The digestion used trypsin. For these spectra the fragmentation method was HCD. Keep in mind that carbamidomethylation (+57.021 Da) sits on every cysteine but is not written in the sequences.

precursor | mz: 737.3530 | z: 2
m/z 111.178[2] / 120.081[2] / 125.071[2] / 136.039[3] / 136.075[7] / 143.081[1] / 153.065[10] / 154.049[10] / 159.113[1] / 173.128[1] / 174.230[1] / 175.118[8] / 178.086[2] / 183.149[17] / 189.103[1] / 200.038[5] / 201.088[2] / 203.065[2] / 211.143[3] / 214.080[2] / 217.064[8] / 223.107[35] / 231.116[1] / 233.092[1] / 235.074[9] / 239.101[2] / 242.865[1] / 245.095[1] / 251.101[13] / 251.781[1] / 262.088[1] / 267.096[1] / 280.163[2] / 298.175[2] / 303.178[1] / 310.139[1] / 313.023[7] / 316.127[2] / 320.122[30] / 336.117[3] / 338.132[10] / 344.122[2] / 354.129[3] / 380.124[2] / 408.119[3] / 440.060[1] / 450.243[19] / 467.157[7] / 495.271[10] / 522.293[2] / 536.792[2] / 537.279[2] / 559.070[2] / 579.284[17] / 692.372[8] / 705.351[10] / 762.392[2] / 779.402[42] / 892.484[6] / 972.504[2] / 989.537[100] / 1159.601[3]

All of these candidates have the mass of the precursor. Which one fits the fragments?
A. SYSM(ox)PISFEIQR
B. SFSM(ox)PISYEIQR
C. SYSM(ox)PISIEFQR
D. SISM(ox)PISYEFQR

Option C. Matched b and y fragment ions: 9 for A, 2 for B, 11 for C and 4 for D.

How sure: 0.99
Fragment assignments:
mz,ion
989.537,y8
779.402,y6
223.107,a2
320.122,b3-H2O
450.243,y3
183.149,internal-PI-CO
579.284,y4
251.101,b2
338.132,b3
495.271,y8²⁺
705.351,parent-CH4SO²⁺
235.074,internal-SM(ox)
175.118,y1
692.372,y5
217.064,internal-SM(ox)-H2O
136.075,immonium Y
467.157,b4-H2O
892.484,y7
1159.601,y10-CH4SO
211.143,internal-PI
280.163,internal-PIS-H2O
972.504,y8-NH3
120.081,immonium F
298.175,internal-PIS
310.139,a3
245.095,internal-M(ox)P
303.178,y2
233.092,b2-H2O